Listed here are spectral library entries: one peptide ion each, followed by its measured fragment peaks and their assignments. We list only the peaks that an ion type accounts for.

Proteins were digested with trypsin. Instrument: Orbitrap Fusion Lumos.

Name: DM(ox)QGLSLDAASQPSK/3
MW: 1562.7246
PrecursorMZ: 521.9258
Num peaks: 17
86.097 48 L/I immonium
187.073 22 internal DA
313.195 25 y3-H2O
316.150 22 internal SLD
331.196 81 y3
442.221 23 y4-NH3
448.138 42 b4
533.233 20 a5
543.222 25 b5-H2O
546.289 21 y5
561.226 40 b5
617.323 100 y6
630.257 26 b6-H2O
648.279 47 b6
688.372 79 y7
803.402 91 y8
876.365 42 b8
Confidence in the match: very strong, 99%